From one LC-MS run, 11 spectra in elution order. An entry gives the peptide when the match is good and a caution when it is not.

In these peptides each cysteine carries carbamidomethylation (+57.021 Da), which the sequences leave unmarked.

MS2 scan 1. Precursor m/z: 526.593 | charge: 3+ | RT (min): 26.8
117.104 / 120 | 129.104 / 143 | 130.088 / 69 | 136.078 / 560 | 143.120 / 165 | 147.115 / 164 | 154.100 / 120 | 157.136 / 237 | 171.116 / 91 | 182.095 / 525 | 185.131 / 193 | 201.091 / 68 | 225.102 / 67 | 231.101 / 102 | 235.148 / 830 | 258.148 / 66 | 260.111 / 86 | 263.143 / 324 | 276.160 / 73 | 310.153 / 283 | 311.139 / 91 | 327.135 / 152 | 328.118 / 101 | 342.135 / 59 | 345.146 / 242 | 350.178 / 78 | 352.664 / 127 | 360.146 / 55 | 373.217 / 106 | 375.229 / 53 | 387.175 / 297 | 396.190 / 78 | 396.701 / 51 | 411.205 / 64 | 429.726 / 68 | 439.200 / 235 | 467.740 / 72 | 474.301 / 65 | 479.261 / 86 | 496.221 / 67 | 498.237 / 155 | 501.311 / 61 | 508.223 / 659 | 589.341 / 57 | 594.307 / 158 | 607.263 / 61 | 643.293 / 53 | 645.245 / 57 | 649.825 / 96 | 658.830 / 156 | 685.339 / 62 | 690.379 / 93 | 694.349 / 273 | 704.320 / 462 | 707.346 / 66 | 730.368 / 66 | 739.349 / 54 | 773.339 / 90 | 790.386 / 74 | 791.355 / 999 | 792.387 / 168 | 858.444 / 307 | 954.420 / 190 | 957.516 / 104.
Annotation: none
Suggested sequence: unidentified

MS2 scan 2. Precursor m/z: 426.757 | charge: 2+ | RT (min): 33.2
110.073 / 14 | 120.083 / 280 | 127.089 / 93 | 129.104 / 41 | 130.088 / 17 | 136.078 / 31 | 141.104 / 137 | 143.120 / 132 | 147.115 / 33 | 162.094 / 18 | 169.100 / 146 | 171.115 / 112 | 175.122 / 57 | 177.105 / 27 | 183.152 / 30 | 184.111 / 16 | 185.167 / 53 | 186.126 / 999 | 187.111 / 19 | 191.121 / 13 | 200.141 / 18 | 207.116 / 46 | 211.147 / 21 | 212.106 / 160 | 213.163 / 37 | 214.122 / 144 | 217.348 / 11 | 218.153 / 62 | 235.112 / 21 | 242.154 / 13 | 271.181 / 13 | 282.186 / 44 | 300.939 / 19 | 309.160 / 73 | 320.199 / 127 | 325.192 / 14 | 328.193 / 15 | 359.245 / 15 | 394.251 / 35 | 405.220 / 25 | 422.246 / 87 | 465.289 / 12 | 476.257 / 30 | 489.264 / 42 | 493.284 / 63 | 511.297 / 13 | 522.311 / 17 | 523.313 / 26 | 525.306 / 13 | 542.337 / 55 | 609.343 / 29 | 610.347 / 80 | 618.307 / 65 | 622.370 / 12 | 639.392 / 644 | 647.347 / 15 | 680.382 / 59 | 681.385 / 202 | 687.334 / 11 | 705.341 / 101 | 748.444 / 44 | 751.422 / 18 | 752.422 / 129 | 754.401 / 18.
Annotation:
129.10 y1-H2O
130.09 y1-NH3
147.12 y1
183.15 internal-PI-CO
184.11 internal-PN-CO
186.13 a2
200.14 y2-H2O
211.15 internal-PI
212.11 internal-PN
214.12 b2
218.15 y2
282.19 internal-PIA
309.16 internal-PNP
320.20 y6^2
325.19 internal-NPI
422.25 internal-PNPI
493.28 internal-PNPIA
525.31 y5-NH3
542.34 y5
622.37 y6-NH3
639.39 y6
Suggested sequence: NVPNPIAK
Match confidence: 0.55
Probable co-eluting peptide: VAASYALR/2 at m/z 425.75, with b2 171.12, y1 175.12, b3 242.15, y3 359.25, y4 522.31, y5 609.34, y6 680.38, y7 751.42

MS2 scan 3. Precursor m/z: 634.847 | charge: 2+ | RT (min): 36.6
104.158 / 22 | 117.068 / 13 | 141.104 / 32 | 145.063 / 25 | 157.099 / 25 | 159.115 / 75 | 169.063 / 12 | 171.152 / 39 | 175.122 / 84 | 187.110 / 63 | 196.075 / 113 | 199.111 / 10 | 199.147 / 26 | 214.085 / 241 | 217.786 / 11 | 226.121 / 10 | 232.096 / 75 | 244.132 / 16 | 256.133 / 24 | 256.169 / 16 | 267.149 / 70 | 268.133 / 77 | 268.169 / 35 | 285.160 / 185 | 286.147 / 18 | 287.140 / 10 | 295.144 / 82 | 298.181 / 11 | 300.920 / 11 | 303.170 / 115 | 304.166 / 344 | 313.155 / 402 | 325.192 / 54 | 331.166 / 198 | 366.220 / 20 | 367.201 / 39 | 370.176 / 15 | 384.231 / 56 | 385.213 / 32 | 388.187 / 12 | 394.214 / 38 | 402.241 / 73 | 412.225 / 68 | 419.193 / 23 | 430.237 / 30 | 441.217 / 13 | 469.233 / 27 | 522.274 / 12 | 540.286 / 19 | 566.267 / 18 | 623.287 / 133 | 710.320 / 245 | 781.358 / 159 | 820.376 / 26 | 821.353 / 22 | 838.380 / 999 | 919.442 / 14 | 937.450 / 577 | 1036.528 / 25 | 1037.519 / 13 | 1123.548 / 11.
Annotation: none
Suggested sequence: no peptide assigned

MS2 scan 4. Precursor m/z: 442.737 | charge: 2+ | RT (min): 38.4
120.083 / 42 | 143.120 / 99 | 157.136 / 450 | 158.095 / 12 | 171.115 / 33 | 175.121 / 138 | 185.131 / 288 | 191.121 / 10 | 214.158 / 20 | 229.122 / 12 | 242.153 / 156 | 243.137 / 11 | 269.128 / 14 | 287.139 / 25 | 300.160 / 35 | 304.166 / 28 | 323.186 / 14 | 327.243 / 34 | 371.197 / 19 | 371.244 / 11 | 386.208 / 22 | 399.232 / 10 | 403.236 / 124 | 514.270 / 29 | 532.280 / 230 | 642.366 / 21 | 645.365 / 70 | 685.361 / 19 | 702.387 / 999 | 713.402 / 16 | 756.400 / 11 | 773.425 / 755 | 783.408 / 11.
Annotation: none
Suggested sequence: unknown

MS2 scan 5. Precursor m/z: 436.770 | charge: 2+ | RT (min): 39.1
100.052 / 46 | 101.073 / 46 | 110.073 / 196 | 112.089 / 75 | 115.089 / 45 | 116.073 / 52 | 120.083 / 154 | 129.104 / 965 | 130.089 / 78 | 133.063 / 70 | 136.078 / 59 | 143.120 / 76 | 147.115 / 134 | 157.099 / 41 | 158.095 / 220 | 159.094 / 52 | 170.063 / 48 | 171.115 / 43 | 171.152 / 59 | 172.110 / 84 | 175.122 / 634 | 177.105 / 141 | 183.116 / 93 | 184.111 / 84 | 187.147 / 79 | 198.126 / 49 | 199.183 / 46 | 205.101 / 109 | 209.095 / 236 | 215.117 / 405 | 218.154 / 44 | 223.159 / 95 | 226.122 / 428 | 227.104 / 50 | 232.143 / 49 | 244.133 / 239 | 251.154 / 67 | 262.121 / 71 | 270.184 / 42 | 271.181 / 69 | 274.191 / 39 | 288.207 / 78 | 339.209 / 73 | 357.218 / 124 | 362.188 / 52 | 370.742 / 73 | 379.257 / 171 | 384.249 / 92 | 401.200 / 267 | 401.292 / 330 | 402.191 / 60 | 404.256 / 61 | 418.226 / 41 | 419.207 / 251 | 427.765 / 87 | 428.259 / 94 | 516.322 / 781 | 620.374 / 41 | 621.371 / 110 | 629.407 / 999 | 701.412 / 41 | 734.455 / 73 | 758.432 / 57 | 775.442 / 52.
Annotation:
112.09 immonium R-NH3
158.10 y1-NH3
175.12 y1
226.12 b2-H2O
227.10 b2-NH3
244.13 b2
271.18 y2-NH3
288.21 y2
339.21 b3-H2O
357.22 b3
370.74 y6-NH3^2
379.26 y6^2
401.29 y3
427.77 prec-H2O^2
428.26 prec-NH3^2
516.32 y4
629.41 y5
Suggested sequence: DKIDLLR
Match confidence: 0.90
Chemical formula: C38H69N11O12 | Stretches of unproven order: none

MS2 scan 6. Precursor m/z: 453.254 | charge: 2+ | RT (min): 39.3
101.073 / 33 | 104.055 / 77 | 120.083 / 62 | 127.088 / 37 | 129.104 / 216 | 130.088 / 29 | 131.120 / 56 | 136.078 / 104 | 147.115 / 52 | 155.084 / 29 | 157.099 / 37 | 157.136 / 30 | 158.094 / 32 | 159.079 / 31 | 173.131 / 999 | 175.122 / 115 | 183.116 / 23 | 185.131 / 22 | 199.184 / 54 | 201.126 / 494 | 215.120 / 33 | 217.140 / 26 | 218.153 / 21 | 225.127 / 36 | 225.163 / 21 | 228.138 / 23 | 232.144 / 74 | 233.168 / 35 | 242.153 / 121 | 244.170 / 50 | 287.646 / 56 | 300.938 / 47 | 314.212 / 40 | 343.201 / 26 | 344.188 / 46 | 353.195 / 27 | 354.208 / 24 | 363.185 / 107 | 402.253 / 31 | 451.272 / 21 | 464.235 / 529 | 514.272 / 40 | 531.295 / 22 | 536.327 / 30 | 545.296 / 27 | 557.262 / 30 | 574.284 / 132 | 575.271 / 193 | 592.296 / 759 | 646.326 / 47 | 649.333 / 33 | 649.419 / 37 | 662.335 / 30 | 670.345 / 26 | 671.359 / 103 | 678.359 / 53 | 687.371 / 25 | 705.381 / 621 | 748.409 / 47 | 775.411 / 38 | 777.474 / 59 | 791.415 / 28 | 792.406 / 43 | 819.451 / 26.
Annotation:
101.07 immonium Q
104.06 immonium M
158.09 y1-NH3
173.13 a2
175.12 y1
183.12 b2-H2O
201.13 b2
215.12 y2-NH3
232.14 y2
242.15 internal-IQ
287.65 y5-H2O^2
314.21 b3
343.20 internal-IQT
344.19 y6-H2O^2
353.20 y6^2
363.19 y3
464.24 y4
574.28 y5-H2O
575.27 y5-NH3
592.30 y5
687.37 y6-H2O
705.38 y6
Suggested sequence: SLIQTMGR
Match confidence: 0.95
Chemical formula: C37H68N12O12S | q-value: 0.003 | Stretches of unproven order: S1-L2

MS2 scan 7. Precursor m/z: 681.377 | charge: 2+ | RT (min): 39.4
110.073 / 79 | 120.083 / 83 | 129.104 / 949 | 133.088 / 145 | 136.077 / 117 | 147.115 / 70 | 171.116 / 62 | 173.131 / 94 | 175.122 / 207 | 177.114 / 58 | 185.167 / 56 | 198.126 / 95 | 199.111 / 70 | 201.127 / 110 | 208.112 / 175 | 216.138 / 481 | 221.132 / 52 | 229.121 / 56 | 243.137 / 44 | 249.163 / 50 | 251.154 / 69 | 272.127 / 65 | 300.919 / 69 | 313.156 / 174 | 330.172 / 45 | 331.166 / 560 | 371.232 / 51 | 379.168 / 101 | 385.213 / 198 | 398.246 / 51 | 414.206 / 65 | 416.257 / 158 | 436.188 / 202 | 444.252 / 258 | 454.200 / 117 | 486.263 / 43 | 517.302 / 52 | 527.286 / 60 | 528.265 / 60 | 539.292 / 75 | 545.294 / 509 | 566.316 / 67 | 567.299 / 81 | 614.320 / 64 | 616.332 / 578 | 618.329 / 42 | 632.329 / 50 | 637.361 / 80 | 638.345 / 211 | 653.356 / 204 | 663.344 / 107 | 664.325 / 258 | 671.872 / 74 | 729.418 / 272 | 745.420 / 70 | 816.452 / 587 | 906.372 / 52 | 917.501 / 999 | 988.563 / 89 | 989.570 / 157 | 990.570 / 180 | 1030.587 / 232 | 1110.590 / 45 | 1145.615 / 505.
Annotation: none
Suggested sequence: unidentified

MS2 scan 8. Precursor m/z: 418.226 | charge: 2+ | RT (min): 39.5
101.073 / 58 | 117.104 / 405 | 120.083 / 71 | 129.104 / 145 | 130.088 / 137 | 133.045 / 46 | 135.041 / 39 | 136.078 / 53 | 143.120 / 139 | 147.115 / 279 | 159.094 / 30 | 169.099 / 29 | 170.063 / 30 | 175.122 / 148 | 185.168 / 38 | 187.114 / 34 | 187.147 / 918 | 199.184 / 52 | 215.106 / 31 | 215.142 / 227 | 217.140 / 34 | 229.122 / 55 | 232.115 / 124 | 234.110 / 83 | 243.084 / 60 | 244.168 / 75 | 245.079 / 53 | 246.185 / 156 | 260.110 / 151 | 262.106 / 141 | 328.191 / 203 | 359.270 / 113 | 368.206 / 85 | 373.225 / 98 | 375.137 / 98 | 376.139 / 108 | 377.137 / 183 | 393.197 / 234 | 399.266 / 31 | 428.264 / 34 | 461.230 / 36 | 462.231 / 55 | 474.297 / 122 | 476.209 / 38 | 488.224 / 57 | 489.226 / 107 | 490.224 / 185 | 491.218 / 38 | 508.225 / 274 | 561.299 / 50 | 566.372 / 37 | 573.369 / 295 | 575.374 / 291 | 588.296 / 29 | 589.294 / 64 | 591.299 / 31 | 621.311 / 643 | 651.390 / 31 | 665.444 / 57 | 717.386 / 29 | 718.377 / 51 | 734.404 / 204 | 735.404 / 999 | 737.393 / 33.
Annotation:
175.12 y1
187.15 a2
215.14 b2
393.20 y3
508.23 y4
621.31 y5
734.40 y6
Suggested sequence: TLIDSMR
Match confidence: 0.70

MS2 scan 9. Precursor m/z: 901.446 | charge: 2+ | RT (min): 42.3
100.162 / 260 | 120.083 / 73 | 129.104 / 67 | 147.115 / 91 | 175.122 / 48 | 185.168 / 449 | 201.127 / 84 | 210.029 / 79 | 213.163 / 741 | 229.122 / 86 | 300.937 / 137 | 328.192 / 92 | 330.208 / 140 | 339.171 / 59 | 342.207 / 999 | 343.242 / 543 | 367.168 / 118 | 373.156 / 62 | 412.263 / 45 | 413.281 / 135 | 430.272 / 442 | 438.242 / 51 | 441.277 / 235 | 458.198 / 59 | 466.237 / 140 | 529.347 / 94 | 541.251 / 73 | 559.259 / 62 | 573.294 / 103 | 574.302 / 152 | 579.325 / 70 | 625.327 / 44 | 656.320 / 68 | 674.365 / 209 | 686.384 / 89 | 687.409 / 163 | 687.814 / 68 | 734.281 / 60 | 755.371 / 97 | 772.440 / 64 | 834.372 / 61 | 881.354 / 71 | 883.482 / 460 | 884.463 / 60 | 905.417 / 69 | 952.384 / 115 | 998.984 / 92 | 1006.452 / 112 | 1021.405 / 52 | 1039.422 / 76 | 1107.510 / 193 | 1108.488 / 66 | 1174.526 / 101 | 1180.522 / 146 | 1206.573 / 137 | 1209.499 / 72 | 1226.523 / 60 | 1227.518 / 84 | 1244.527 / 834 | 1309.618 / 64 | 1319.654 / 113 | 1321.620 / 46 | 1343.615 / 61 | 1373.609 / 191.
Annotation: none
Suggested sequence: unknown

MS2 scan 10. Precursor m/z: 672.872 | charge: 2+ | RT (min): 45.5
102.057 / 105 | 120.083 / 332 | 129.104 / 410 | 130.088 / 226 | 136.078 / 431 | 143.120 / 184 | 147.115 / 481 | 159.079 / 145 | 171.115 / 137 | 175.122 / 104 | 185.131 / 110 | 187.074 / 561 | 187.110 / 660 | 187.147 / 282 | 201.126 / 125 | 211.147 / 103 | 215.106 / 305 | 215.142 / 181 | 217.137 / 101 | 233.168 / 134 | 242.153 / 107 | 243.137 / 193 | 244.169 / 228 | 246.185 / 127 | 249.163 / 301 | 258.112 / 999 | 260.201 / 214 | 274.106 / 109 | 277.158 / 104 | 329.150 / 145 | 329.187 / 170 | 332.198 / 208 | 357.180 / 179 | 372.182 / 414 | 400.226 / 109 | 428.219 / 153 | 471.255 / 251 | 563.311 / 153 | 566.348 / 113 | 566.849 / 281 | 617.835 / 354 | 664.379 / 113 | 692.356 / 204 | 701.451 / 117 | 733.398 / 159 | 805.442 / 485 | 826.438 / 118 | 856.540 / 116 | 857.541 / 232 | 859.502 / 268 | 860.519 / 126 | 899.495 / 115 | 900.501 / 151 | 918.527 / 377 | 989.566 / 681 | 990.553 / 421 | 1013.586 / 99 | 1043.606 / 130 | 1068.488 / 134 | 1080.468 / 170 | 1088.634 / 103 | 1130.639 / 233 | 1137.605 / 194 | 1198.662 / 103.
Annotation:
130.09 y1-NH3
147.12 y1
260.20 y2
859.50 y9
1068.49 b12-NH3
Suggested sequence: NGTNVTAALAGDIK
Match confidence: 0.30

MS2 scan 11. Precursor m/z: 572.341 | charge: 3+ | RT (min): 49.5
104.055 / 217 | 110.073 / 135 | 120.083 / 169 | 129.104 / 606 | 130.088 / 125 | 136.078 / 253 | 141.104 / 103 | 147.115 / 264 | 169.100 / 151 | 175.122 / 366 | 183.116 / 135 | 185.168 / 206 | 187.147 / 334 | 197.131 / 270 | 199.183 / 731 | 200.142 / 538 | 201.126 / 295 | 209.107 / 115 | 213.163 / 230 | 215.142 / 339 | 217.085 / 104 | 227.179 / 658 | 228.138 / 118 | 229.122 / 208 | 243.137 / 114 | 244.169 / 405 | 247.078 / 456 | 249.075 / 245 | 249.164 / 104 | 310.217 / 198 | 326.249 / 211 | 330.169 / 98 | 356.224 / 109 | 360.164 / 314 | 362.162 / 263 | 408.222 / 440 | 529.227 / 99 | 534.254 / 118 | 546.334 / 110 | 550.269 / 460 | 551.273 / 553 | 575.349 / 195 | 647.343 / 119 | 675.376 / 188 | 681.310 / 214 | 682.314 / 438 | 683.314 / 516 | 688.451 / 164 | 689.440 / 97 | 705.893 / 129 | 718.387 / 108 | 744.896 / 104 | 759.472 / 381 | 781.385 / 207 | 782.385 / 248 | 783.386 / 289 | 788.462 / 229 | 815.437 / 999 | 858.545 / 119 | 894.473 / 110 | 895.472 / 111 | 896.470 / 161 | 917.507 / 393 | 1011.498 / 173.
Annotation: none
Suggested sequence: no confident match

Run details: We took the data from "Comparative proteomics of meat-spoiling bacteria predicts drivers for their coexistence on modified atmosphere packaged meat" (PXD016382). Sample details: material: bacterial cells; medium: meat simulation medium; time: exponential growth phase. For digestion, trypsin was used. The spectra come from Q Exactive HF-X, and fragmentation was by HCD.